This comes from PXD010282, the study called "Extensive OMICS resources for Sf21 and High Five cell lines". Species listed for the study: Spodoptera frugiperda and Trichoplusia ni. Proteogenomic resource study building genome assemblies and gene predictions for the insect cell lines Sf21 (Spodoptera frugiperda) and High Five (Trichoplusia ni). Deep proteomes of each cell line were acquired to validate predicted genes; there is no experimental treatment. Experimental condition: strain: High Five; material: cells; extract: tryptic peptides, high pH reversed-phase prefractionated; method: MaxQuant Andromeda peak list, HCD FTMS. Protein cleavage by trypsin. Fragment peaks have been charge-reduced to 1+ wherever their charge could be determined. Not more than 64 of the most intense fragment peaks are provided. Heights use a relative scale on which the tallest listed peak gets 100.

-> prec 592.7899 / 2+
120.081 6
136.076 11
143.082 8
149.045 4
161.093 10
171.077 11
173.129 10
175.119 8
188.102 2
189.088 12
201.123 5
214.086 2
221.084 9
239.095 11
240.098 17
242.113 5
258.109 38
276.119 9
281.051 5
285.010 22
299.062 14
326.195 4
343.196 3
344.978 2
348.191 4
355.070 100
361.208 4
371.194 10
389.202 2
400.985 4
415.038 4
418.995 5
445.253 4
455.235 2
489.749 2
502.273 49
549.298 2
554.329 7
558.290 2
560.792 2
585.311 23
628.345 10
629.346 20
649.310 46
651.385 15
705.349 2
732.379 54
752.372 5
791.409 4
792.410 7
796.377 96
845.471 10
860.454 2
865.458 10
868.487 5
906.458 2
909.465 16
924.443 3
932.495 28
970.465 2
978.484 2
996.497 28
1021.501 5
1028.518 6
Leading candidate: STSLFM[Oxidation]GGNVR (prob. 0.99)
Modified residues: oxidation on M6
Formula: C49H81N15O17S
Calculated monoisotopic mass: 1183.5656 Da
Bond coverage: 7 of 10
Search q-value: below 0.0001
From protein: Uncharacterized protein LOC113494683 (LOC113494683, A0A7E5VKR0)
Organism: Trichoplusia ni
Measured neutral mass: 1183.565 Da
Residues whose order the peaks leave open: S1-T2, G8-V10
Peak identities:
120.081: imm. F
161.093: a2+
171.077: b2-H2O+
173.129: internal SL-CO
175.119: y1+
189.088: b2+
201.123: internal SL
258.109: b3-H2O+
276.119: b3+
348.191: internal SLF
361.208: a4+
371.194: b4-H2O+
389.202: b4+
445.253: y4+
455.235: y8++
489.749: y9-H2O++
502.273: y5+
560.792: prec-CH4SO++
585.311: y6-CH4SO+
649.310: y6+
732.379: y7-CH4SO+
796.377: y7+
909.465: y8+
932.495: y9-CH4SO+
978.484: y9-H2O+
996.497: y9+